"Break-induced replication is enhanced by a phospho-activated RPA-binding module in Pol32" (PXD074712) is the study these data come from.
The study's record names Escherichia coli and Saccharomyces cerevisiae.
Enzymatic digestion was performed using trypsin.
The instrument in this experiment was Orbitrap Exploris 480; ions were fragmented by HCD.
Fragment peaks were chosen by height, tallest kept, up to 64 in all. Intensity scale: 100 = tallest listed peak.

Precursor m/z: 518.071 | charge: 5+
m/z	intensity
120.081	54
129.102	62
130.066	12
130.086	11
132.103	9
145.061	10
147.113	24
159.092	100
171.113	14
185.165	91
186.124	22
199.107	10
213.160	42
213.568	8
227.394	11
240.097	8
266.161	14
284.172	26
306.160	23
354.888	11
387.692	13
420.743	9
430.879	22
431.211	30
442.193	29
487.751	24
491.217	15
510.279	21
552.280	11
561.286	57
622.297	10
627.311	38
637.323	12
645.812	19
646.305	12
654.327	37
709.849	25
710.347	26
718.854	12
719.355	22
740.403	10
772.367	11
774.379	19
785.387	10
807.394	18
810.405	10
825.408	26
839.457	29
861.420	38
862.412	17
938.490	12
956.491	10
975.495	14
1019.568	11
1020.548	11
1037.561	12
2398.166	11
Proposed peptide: VLGKPQTDPTLEWFLSHCHIHK (99%)
Modified residues: none | Molecular formula: C119H180N32O31S | Monoisotopic mass: 2585.3213 Da | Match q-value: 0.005 | Species: Escherichia coli | Neutral mass: 2585.319 Da | Order taken from the database: V1-L2, G3-D8, P9-T10, C18-I20
Ion assignments: 120.081 (immonium F); 129.102 (y1-H2O); 130.086 (y1-NH3); 147.113 (y1); 159.092 (immonium W); 171.113 (internal LG); 185.165 (a2); 186.124 (internal GK); 199.107 (internal PT); 213.160 (b2); 266.161 (y2-H2O); 284.172 (y2); 387.692 (y6^2); 431.211 (y7^2); 442.193 (internal PQTD); 487.751 (y8^2); 491.217 (internal HCHI); 510.279 (b10-H2O^2); 552.280 (y9-H2O^2); 561.286 (y9^2); 627.311 (internal PTLEW); 637.323 (y5); 645.812 (y10-NH3^2); 654.327 (y10^2); 709.849 (y11-H2O^2); 710.347 (y11-NH3^2); 718.854 (y11^2); 774.379 (y6); 839.457 (b8); 861.420 (y7); 956.491 (y8-H2O); 975.495 (b17^2); 1019.568 (b10-H2O); 1020.548 (b10-NH3); 1037.561 (b10)